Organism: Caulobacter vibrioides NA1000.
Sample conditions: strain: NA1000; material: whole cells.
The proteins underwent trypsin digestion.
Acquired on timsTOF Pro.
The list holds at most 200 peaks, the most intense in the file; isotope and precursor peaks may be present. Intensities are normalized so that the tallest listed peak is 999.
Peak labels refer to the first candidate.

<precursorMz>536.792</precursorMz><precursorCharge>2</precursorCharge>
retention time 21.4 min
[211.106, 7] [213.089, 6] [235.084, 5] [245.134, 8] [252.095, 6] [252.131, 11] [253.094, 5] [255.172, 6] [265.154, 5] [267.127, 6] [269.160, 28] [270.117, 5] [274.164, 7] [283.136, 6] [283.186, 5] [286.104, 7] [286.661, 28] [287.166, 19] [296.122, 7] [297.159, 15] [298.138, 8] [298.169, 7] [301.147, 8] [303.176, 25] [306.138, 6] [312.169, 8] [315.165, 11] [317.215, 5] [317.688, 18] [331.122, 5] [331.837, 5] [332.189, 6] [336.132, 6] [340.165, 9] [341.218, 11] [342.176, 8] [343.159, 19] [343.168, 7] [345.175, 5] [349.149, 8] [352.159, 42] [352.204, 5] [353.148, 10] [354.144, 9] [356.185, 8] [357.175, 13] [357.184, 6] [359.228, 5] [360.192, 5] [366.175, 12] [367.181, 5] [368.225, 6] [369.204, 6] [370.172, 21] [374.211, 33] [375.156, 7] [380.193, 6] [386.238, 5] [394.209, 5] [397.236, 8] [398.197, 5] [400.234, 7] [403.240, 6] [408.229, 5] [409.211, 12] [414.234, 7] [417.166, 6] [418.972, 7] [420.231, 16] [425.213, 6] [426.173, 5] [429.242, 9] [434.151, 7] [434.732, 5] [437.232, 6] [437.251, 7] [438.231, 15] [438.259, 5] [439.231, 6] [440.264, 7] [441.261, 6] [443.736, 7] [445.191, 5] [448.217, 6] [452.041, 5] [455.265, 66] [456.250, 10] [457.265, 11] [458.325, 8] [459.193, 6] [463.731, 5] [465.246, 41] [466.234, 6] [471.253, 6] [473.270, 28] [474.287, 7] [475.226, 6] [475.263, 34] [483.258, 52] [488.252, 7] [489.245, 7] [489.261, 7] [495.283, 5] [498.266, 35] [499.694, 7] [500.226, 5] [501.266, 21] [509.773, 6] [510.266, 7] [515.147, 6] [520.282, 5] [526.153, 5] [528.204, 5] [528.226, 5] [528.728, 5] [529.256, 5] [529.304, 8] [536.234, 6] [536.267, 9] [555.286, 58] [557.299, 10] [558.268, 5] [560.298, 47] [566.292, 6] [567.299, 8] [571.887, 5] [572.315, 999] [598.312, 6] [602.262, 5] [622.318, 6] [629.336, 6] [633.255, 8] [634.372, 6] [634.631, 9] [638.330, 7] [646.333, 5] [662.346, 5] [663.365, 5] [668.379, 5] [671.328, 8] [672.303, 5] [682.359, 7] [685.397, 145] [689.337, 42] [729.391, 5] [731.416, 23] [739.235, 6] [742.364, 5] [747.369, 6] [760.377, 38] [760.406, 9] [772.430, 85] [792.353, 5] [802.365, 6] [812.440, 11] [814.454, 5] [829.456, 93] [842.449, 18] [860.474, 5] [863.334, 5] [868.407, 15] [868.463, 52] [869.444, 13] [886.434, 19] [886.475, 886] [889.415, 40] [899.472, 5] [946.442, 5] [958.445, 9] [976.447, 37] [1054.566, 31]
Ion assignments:
mz,ion
303.176,y2
374.211,y3
475.263,y4
572.315,y5
286.661,y5 2+
685.397,y6
772.430,y7
829.456,y8
886.475,y9
443.736,y9 2+
301.147,b4
501.266,b6
598.312,b7
357.184,y3-NH3
555.286,y5-NH3
668.379,y6-NH3
868.463,y9-H2O
869.444,y9-NH3
434.732,y9-H2O 2+
370.172,b5-H2O
483.258,b6-H2O
473.270,a6
315.165,GGSL internal
287.166,y5 2+ M+1
Top hit: SVGGSLPTAQR
Match confidence: very strong
Other candidates: none close
PTMs: none | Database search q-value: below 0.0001 | Taxon: Caulobacter vibrioides | Precursor neutral mass: 1071.569 Da | Stretches of unproven order: S1-V2, Q10-R11